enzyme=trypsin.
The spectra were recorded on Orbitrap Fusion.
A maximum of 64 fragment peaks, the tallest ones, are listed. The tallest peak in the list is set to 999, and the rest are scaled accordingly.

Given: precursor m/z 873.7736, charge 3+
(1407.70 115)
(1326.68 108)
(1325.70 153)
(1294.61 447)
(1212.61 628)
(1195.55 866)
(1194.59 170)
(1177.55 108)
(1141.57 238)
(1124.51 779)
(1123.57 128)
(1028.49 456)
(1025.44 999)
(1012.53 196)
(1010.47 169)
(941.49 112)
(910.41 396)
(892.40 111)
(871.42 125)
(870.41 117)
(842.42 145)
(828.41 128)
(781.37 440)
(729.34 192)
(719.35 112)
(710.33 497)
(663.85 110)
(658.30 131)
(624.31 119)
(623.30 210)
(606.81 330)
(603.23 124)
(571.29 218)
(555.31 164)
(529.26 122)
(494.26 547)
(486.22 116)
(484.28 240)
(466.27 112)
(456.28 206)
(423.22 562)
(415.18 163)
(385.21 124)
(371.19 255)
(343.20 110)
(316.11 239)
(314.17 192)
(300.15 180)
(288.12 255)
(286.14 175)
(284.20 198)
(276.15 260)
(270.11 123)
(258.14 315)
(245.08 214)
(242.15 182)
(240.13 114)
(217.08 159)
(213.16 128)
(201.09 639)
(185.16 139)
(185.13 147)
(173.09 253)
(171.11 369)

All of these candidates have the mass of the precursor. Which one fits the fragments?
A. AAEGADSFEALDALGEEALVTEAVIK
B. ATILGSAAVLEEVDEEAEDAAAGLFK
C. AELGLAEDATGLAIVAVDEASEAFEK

Answer: C
Totals of matched b and y ions: 0 for A, 2 for B and 22 for C.

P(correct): 0.99
Peaks accounted for: 171.11 (int. LG); 173.09 (a2); 185.13 (int. LA); 185.16 (int. IV-CO); 201.09 (b2); 213.16 (int. IV); 217.08 (int. SE); 242.15 (int. GLA); 245.08 (int. ED); 258.14 (y2-H2O); 270.11 (int. DAT-H2O); 276.15 (y2); 284.20 (int. LGL); 286.14 (int. AVD); 288.12 (int. DAT); 300.15 (int. ELG); 314.17 (b3); 316.11 (int. AED); 343.20 (a4); 371.19 (b4); 385.21 (int. VAVD); 415.18 (int. AVDE); 423.22 (y3); 456.28 (a5); 466.27 (b5-H2O); 484.28 (b5); 494.26 (y4); 555.31 (b6); 623.30 (y5); 710.33 (y6); 781.37 (y7); 842.42 (a9); 870.41 (b9); 871.42 (b9 isotope); 892.40 (y8-H2O); 910.41 (y8); 1010.47 (b11-H2O); 1025.44 (y9); 1028.49 (b11); 1123.57 (b12-H2O); 1124.51 (y10); 1141.57 (b12); 1194.59 (b13-H2O); 1195.55 (y11); 1212.61 (b13); 1294.61 (y12); 1325.70 (b14); 1407.70 (y13)